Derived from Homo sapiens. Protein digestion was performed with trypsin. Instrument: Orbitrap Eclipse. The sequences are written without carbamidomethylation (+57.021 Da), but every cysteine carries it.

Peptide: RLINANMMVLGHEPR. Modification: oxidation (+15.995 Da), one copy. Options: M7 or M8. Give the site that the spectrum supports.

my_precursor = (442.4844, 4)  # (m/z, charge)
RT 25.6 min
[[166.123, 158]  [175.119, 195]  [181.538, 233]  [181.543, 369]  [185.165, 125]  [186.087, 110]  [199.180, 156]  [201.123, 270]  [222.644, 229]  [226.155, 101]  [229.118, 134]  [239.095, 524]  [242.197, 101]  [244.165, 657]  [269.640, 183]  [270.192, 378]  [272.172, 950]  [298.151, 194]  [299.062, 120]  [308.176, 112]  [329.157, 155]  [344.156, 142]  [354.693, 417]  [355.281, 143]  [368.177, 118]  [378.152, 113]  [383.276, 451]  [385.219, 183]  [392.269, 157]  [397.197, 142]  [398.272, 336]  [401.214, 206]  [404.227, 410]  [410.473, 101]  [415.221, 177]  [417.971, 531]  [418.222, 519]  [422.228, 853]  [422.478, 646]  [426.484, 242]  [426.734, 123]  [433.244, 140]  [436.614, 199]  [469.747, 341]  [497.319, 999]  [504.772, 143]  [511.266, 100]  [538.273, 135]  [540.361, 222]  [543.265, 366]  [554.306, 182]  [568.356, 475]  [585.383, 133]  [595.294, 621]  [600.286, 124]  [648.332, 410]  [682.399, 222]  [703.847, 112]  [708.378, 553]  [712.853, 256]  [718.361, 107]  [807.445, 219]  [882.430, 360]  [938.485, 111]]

Site: M7. Peptide: RLINANM(ox)MVLGHEPR. Compatible with b7²⁺ at 415.221, y8²⁺ at 469.747 and y8 at 938.485: M7. Not compatible: M8.

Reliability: 99%
Peak annotations: 175.119 is y1 +R | 272.172 is y2 +P | 401.214 is y3 +E | 538.273 is y4 +H | 269.640 is y4²⁺ | 595.294 is y5 +G | 298.151 is y5²⁺ | 708.378 is y6 +L | 354.693 is y6²⁺ | 807.445 is y7 +V | 404.227 is y7²⁺ | 938.485 is y8 +M | 469.747 is y8²⁺ | 543.265 is y9²⁺ +M(ox) | 600.286 is y10²⁺ +N | 270.192 is b2 +RL | 383.276 is b3 +I | 497.319 is b4 +N | 568.356 is b5 +A | 682.399 is b6 +N | 415.221 is b7²⁺ +M(ox) | 511.266 is y9-CH4SO²⁺ | 242.197 is a2 | 355.281 is a3 | 540.361 is a5 | 426.484 is precursor-CH4SO⁴⁺ | 186.087 is NA internal | 378.152 is M(ox)MV internal | 426.734 is precursor-CH4SO⁴⁺ iso1